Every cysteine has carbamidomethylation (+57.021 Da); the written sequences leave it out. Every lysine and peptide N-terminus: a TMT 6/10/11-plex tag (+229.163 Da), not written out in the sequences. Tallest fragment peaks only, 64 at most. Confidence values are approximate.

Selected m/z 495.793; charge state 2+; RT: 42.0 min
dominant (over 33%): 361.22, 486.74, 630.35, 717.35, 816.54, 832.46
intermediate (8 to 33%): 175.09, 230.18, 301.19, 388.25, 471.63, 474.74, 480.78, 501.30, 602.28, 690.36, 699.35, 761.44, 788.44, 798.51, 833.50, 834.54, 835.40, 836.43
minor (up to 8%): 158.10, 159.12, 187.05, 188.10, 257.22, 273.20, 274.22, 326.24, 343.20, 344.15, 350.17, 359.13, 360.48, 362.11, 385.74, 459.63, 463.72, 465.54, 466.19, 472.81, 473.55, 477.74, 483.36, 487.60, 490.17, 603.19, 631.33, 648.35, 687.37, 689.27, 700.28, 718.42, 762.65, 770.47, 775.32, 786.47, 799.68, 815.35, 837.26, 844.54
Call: ASLESVR
Estimated confidence: medium, 70%
Measured neutral mass: 989.571 Da
Annotated peaks: {"y1": 175.09, "y2": 274.22, "y3": 361.22, "y4": 490.17, "y6": 690.36, "b1": 301.19, "b2": 388.25, "b3": 501.30, "b4": 630.35, "b5": 717.35, "b6": 816.54, "y1-NH3": 158.10, "y2-NH3": 257.22, "y3-H2O": 343.20, "y3-NH3": 344.15, "b3-H2O": 483.36, "b5-H2O": 699.35, "b6-H2O": 798.51, "a1": 273.20, "a6": 788.44, "prec-H2O^2": 486.74, "y3 isotope": 362.11, "b4 isotope": 631.33, "b5-H2O isotope": 700.28, "b5 isotope": 718.42, "b6-H2O isotope": 799.68}

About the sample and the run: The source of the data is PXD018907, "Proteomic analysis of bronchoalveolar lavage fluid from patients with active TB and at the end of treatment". The sample comes from Homo sapiens. Sample details: material: bronchoalveolar lavage fluid supernatant; mixed groups: active TB pretreatment and end of treatment in one TMT set; extract: albumin and IgG depleted, C18 StageTip fractionated peptides; fraction: fraction 2. The proteins had been digested by trypsin. Fragmentation: CID; instrument: Orbitrap Fusion Lumos. Fragment masses are of low resolution, good to about 0.5 m/z.